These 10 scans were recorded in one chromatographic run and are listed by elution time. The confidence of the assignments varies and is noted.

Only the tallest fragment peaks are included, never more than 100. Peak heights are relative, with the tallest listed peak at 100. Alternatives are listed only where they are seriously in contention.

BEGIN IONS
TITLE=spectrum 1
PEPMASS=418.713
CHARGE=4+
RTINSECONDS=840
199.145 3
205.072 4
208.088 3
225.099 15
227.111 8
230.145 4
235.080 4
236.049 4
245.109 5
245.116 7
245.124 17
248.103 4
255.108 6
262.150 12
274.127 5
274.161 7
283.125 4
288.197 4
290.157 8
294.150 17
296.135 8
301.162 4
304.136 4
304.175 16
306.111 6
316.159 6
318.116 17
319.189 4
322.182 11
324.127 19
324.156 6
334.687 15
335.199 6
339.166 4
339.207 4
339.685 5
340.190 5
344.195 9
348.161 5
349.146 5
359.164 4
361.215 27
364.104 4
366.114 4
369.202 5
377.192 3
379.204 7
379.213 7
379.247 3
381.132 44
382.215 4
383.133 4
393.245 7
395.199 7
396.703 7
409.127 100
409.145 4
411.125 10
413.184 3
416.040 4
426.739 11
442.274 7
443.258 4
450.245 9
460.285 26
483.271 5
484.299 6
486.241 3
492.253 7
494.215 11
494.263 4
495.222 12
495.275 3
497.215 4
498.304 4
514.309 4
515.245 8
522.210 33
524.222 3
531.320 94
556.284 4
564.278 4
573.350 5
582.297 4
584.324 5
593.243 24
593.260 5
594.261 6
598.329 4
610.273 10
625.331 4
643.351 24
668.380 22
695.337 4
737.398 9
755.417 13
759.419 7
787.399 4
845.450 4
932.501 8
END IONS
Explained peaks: 199.15 int VV, 205.07 b3++, 225.10 int SH, 245.12 y2-NH3, 262.15 y2, 296.14 int SHA, 344.20 y3-NH3, 361.22 y3, 369.20 y7-H2O++, 381.13 a3, 395.20 int SHAV, 409.13 b3, 426.74 y8++, 442.27 y4-H2O, 443.26 y4-NH3, 450.25 int HLAQ, 460.29 y4, 492.25 int PSHAV, 494.22 b9-NH3++, 522.21 b4, 531.32 y5, 593.24 b5, 668.38 y6, 737.40 y7-H2O, 755.42 y7
Possible sequences:
1. (pyro)-EC(cam)HLAQVPSHAVVSR: 0.75
2. another sequence or form: 0.25
Precursor neutral mass: 1670.823 Da

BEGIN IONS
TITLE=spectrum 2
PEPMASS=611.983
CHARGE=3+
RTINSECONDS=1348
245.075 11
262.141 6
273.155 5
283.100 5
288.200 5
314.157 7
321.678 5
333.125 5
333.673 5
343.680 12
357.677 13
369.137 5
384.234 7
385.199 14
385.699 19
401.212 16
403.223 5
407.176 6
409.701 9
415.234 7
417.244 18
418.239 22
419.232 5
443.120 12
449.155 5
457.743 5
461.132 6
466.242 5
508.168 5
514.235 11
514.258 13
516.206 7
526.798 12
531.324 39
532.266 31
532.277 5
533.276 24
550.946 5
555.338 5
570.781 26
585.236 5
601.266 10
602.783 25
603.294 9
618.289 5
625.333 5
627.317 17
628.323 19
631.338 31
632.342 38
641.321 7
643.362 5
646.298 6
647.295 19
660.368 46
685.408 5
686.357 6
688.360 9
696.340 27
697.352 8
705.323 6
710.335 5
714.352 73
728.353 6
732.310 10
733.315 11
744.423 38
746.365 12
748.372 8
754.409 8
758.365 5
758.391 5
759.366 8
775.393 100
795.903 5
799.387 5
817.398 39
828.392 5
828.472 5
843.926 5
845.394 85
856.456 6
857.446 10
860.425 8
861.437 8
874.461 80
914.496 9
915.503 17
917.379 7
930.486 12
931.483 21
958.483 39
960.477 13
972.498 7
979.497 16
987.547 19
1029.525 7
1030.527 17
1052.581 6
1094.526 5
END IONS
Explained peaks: 245.08 int DE, 262.14 y2, 321.68 y5-H2O++, 357.68 b6++, 384.23 b3, 401.21 y3-NH3, 418.24 y3, 514.24 int NRQD, 514.26 int DELR, 531.32 y4, 627.32 b5, 628.32 b5 isotope, 660.37 y5, 686.36 a6, 696.34 b6-H2O, 714.35 b6, 758.37 y6-NH3, 759.37 y6-NH3 isotope, 775.39 y6, 817.40 a7, 845.39 b7, 856.46 y7-H2O, 874.46 y7, 930.49 a8, 931.48 a8 isotope, 958.48 b8, 987.55 y8
Possible sequences:
1. LNRQDSMLVDELRDK as its M+2 isotope: 0.99
PTMs: none
Matched intensity: 50%
Bonds covered: 10 of 14
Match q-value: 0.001
Protein: Eosinophil peroxidase (Epx, P49290)
Position in protein: 530-544
Protein's organism: Mus musculus
Precursor neutral mass: 1832.927 Da (M+2 peak)
Stretches of unproven order: L1-R3, Q4-D5, D14-K15

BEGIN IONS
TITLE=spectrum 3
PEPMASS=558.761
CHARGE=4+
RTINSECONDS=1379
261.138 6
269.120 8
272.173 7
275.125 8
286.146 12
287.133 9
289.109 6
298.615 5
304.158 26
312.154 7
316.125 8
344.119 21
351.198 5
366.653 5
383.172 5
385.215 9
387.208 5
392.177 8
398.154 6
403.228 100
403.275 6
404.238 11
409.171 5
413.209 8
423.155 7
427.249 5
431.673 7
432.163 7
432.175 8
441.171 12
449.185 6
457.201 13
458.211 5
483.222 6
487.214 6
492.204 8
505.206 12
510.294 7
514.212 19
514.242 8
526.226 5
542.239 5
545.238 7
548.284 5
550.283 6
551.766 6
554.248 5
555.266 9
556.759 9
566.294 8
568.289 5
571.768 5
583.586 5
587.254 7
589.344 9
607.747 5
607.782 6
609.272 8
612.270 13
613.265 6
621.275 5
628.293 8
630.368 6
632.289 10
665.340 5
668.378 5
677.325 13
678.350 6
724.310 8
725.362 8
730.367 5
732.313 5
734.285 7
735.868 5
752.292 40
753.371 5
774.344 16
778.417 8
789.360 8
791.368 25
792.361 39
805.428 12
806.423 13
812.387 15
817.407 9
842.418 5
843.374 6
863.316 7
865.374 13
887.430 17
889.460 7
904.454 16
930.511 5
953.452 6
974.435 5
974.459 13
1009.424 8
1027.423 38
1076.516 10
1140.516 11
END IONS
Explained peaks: none made
Possible sequences: no reliable match
Precursor neutral mass: 2231.015 Da

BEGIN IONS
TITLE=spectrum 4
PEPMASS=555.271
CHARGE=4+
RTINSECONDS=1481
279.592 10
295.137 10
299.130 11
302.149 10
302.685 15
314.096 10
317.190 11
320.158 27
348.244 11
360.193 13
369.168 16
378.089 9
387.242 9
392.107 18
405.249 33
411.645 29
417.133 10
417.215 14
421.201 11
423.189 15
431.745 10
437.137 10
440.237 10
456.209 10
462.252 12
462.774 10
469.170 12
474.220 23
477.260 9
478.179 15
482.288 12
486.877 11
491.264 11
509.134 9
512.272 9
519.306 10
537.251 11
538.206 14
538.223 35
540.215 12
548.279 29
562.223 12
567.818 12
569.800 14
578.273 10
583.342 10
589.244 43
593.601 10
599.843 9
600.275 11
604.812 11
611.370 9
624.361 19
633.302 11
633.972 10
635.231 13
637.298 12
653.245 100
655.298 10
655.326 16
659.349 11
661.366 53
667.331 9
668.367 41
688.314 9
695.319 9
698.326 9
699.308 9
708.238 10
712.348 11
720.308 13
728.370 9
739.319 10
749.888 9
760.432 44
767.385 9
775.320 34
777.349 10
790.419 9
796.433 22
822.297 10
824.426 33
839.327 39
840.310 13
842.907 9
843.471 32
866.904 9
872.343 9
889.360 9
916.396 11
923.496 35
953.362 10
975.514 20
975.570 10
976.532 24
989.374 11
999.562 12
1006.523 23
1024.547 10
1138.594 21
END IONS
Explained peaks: 387.24 b3-H2O, 405.25 b3, 411.65 y6-NH3++, 423.19 y3, 474.22 y4-CH4SO, 538.22 y4, 589.24 y5-CH4SO, 624.36 b11-H2O++, 635.23 y5-H2O, 653.25 y5, 775.32 y6-CH4SO, 822.30 y6-NH3, 839.33 y6, 953.36 y7
Possible sequences:
1. LKYPIEHGIITNWDDM(ox)EK: 0.90
PTMs: oxidation on M16
Matched intensity: 26%
Bonds covered: 6 of 17
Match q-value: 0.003
Precursor neutral mass: 2217.055 Da
Stretches of unproven order: L1-Y3, P4-T11, M16-K18

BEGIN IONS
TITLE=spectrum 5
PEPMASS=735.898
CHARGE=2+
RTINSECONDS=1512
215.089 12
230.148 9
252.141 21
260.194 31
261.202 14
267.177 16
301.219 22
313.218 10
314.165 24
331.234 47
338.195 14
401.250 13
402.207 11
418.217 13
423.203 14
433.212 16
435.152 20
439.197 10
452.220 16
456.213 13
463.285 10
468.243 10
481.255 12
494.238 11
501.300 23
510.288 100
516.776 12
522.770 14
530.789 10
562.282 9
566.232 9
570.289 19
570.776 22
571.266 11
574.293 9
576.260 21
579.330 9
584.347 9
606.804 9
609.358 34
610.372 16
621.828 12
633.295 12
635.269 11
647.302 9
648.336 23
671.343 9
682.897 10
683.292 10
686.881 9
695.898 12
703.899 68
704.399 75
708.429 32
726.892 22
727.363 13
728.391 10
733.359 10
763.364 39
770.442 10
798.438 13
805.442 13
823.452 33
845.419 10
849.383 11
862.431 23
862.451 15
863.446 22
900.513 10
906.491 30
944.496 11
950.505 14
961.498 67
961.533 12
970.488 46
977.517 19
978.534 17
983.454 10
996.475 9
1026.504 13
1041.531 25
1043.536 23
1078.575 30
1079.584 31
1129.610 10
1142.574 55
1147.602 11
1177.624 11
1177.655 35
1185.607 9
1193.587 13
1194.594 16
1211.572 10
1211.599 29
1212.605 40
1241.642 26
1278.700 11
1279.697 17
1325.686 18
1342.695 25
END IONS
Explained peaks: 230.15 b2, 260.19 y2, 301.22 a3, 331.23 y3, 501.30 b5, 570.78 b10++, 647.30 b6-NH3, 726.89 prec-H2O++, 970.49 y8, 1041.53 y9, 1142.57 y10, 1193.59 b11-H2O, 1194.59 b11-NH3, 1211.60 b11, 1212.61 b11 isotope, 1241.64 y11, 1325.69 y12-NH3, 1342.70 y12
Possible sequences:
1. KTVTAM(diox)DVVYALK: 0.90
PTMs: dioxidation on M6
Matched intensity: 24%
Bonds covered: 7 of 12
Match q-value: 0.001
Precursor neutral mass: 1469.781 Da
Stretches of unproven order: M6-Y10, L12-K13

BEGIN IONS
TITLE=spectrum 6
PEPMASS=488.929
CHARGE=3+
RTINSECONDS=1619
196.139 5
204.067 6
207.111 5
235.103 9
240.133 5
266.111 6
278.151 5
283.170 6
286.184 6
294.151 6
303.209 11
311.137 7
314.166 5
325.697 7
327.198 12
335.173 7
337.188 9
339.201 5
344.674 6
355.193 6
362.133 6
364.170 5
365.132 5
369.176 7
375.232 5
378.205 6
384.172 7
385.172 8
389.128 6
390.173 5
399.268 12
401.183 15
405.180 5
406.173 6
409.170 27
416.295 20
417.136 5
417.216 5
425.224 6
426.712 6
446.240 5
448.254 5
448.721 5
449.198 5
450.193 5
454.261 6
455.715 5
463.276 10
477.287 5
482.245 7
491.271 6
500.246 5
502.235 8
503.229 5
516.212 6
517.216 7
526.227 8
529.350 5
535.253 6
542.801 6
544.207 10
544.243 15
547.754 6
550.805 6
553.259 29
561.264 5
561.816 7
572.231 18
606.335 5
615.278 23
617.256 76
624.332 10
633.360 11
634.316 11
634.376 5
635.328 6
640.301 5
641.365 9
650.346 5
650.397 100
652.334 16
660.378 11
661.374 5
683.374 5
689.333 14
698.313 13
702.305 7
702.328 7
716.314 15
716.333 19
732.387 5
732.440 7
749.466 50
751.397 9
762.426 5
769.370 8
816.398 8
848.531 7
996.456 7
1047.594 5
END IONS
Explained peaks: 286.18 y2-NH3, 303.21 y2, 325.70 y5++, 327.20 a4, 337.19 b4-H2O, 355.19 b4, 362.13 int M(ox)DV, 375.23 y6++, 399.27 y3-NH3, 416.30 y3, 502.24 b5, 553.26 b6-CH4SO, 617.26 b6, 633.36 y5-NH3, 650.40 y5, 698.31 b7-H2O, 716.33 b7, 732.44 y6-NH3, 749.47 y6, 751.40 b8-CH4SO, 848.53 y7
Possible sequences:
1. T(-h2o)VTAM(ox)DVVYALKR: 0.35
2. TVT(-h2o)AM(ox)DVVYALKR: 0.35
3. TVTAM(ox)D(-h2o)VVYALKR: 0.15
Too few site-determining ions to place the modification firmly.
Precursor neutral mass: 1463.765 Da

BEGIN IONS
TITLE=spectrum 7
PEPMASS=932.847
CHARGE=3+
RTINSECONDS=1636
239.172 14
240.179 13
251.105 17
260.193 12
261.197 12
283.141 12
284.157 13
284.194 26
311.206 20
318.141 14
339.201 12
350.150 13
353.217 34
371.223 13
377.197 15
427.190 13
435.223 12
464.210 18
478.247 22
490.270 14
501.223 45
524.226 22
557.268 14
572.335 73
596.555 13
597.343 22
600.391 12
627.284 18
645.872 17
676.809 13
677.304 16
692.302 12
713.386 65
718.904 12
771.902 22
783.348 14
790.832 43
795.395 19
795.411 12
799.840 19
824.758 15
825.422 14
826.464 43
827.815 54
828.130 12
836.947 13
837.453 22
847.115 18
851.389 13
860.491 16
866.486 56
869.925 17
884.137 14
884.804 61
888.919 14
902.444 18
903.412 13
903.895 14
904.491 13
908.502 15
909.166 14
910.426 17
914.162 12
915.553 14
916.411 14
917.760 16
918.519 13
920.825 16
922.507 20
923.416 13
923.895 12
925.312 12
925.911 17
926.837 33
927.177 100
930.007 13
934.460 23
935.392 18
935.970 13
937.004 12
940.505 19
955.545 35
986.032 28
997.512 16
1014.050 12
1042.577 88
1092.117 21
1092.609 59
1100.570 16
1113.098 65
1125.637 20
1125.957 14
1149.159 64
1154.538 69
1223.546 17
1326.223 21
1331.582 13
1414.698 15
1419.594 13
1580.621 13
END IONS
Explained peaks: 260.19 y2, 478.25 y8-NH3++, 490.27 b10-H2O++, 501.22 b5, 572.34 y5, 713.39 b7, 718.90 b14++, 826.46 b8, 904.49 b17-NH3++, 909.17 y24+++, 922.51 b9-H2O, 926.84 prec-H2O+++, 927.18 prec-NH3+++, 940.51 b9, 986.03 y17++, 997.51 b10, 1042.58 y18++, 1092.12 y19++, 1100.57 y9, 1113.10 b20++, 1125.64 b11
Possible sequences:
1. AEN(deam)GKLVINGKPITIFQERDPTNIK: 0.75
2. another sequence or form: 0.25
Precursor neutral mass: 2795.519 Da

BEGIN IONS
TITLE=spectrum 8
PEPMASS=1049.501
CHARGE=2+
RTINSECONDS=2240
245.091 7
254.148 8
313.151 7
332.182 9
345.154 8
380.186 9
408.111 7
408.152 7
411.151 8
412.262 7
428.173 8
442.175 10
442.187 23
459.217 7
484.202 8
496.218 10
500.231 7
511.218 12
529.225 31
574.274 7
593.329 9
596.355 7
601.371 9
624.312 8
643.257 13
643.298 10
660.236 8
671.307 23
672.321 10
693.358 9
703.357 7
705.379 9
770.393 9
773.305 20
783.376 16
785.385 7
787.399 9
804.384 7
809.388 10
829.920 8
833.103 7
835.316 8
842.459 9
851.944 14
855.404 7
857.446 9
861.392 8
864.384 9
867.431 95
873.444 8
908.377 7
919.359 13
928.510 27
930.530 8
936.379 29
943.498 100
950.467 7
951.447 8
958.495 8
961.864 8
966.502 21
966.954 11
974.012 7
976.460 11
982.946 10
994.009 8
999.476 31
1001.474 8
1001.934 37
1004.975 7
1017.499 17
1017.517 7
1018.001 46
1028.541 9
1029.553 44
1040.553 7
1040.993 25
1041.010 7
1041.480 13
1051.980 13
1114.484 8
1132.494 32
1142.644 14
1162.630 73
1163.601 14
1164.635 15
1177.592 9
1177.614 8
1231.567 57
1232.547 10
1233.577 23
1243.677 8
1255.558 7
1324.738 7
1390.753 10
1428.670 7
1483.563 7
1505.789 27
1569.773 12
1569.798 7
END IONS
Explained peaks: 428.17 int PQDS, 442.19 b4, 511.22 b5-H2O, 529.23 b5, 671.31 y6, 770.39 y7, 773.31 b7, 785.39 y14++, 867.43 y8, 908.38 a8, 919.36 b8-NH3, 936.38 b8, 950.47 y17++, 966.50 y9, 966.95 b18++, 1017.50 prec-CH4SO++, 1040.99 prec-NH3++, 1114.48 b10-H2O, 1132.49 b10, 1162.63 y11, 1231.57 b11, 1569.77 y14
Possible sequences:
1. TPQDSPM(ox)YPVVPVHLD(-h2o)GTF: 0.40
2. TPQDSPM(ox)YPVVPVHLDGT(-h2o)F: 0.40
3. another sequence or form: 0.20
Too few site-determining ions to place the modification firmly.
Precursor neutral mass: 2096.987 Da

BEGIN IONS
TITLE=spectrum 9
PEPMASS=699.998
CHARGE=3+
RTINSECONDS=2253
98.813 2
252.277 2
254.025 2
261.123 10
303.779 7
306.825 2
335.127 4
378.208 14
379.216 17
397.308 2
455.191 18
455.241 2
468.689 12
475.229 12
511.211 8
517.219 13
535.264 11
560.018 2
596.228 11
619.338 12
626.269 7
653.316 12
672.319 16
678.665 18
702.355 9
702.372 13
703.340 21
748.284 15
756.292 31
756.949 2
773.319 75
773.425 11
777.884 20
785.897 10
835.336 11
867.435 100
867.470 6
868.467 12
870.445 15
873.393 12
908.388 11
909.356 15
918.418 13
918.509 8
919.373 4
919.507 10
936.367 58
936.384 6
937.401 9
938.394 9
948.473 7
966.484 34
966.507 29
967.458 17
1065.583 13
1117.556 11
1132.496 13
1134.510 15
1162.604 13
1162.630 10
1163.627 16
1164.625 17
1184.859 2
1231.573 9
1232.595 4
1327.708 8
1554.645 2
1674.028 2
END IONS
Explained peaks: 511.21 b5-H2O, 626.27 b6, 653.32 y6-H2O, 756.29 b7-NH3, 773.32 b7, 867.44 y8, 908.39 a8, 936.38 b8, 966.51 y9, 1065.58 y10, 1132.50 b10, 1162.63 y11, 1231.57 b11
Possible sequences:
1. TPQDSPM(ox)YPVVPVHLDGT(-h2o)F: 0.20
2. TPQDSPM(ox)YPVVPVHLD(-h2o)GTF: 0.15
3. another sequence or form: 0.65
Too few site-determining ions to place the modification firmly.
Precursor neutral mass: 2096.972 Da

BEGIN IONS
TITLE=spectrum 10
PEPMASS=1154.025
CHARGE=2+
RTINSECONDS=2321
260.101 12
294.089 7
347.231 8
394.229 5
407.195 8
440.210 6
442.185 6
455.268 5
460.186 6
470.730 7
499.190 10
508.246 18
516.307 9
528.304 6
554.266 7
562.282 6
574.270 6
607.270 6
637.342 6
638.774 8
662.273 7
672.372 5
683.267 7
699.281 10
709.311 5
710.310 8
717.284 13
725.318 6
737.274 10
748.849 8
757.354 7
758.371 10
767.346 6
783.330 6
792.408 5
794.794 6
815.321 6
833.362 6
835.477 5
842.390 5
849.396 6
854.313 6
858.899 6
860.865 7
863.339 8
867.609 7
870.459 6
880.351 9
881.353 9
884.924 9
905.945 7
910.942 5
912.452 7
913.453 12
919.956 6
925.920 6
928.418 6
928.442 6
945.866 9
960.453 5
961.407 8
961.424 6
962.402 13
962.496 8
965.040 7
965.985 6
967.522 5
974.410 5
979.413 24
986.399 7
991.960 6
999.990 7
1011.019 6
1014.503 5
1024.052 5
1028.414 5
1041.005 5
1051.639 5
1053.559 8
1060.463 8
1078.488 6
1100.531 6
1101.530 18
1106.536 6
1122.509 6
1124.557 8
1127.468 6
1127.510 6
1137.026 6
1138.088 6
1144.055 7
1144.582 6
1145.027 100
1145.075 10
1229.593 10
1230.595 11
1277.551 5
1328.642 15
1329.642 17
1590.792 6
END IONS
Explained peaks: 260.10 b2, 407.20 y3, 460.19 b4, 499.19 b5-H2O, 508.25 y4, 699.28 b7-H2O, 717.28 b7, 880.35 b8, 881.35 b8 isotope, 912.45 y8, 961.41 b9-H2O, 979.41 b9, 1060.46 b10-H2O, 1078.49 b10, 1100.53 y10, 1145.03 prec-H2O++, 1229.59 y11, 1230.60 y11 isotope, 1328.64 y12, 1329.64 y12 isotope, 1590.79 y14
Possible sequences:
1. W(ox)GEAGAEYVVESTGVFTTMEK: 0.70
2. another sequence or form: 0.30
Precursor neutral mass: 2306.035 Da

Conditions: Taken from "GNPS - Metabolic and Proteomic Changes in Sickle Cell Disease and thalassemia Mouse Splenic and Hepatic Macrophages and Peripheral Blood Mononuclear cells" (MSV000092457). Taxonomy: Mus musculus. The peptides result from digestion with trypsin. Which instrument? timsTOF Pro 2.